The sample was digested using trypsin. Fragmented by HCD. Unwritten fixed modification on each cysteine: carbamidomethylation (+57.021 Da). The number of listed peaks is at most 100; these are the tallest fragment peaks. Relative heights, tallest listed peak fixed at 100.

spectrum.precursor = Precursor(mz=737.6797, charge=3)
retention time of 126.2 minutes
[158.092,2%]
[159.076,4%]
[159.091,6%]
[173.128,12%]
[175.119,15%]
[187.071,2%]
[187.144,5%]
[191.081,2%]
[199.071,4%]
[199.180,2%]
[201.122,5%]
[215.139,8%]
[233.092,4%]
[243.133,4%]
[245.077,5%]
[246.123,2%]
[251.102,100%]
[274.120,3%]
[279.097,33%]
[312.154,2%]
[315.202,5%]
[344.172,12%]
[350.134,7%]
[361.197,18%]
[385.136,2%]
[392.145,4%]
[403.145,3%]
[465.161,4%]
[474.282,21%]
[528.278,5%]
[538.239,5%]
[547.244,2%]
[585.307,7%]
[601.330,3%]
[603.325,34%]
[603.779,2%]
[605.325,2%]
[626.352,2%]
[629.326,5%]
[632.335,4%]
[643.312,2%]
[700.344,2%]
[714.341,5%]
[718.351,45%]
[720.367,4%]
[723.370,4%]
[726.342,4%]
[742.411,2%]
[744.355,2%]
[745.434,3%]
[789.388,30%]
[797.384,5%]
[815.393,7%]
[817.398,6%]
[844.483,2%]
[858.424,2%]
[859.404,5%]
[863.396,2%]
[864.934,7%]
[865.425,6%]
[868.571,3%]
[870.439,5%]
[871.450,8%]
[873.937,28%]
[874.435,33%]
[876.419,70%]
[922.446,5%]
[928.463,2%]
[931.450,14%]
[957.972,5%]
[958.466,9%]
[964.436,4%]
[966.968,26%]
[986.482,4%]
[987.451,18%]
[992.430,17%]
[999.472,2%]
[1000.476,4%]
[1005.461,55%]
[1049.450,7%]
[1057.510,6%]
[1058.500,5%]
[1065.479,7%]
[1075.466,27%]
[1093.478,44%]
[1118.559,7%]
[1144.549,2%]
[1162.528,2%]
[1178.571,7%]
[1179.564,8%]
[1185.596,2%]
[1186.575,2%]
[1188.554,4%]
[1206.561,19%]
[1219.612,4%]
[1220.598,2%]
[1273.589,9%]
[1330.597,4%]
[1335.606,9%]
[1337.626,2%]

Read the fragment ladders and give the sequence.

The neutral mass of the precursor (m/z 737.6797, 3+) is 2210.017 Da.

With water plus a proton (19.018) as the starting point, the y ladder from the C-terminus reads:
y1 175.119: +156.101 = R
y2 361.197: +186.078 = W
y3 474.282: +113.085 = L/I
y4 603.325: +129.043 = E
y5 718.351: +115.026 = D
y6 789.388: +71.037 = A
y7 876.419: +87.031 = S
y8 1005.461: +129.042 = E
Beyond the last y ion, up to the whole peptide (MH+): 1205.56 = an open gap

b ladder as read from the N-terminus, with a proton (1.007) as the base:
b2 279.097: +278.090 = maybe D + Y, or F + M, or M + M(+15.99); order not shown
b3 350.134: +71.037 = A
b4 465.161: +115.027 = D
b? 863.396: +398.235 = an open gap
b? 992.430: +129.034 = E
b? 1093.478: +101.048 = T
b? 1206.561: +113.083 = L/I
b? 1335.606: +129.045 = E

That gives [gap 278.090]AD[gap 398.235]ETLESADELWR; these steps do not settle the rest. L stands for leucine or isoleucine, which have the same mass.

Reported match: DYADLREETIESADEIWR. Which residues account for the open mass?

- DY: calculated 278.090, observed 278.090
- LRE: calculated 398.228, observed 398.235
The peptide's calculated mass is 2210.013 Da.

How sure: 0.99
Fragment ions:
175.119 → y1
361.197 → y2
474.282 → y3
603.325 → y4
718.351 → y5
789.388 → y6
876.419 → y7
1005.461 → y8
817.398 → y13^2
873.937 → y14^2
931.450 → y15^2
966.968 → y16^2
279.097 → b2
350.134 → b3
465.161 → b4
863.396 → b7
992.430 → b8
1093.478 → b9
547.244 → b9^2
1206.561 → b10
603.779 → b10^2
1335.606 → b11
158.092 → y1-NH3
344.172 → y2-NH3
700.344 → y5-H2O
987.451 → y8-H2O
864.934 → y14-H2O^2
865.425 → y14-NH3^2
922.446 → y15-H2O^2
1075.466 → b9-H2O
538.239 → b9-H2O^2
1188.554 → b10-H2O
251.102 → a2
964.436 → a8
1065.479 → a9
1178.571 → a10
159.076 → int(SA)
187.071 → int(AD)
187.144 → int(TI-CO)
215.139 → int(TI)
243.133 → int(IE)
245.077 → int(DE)
403.145 → int(ESAD)
528.278 → int(LREE)
159.091 → W immonium
874.435 → y14^2 iso1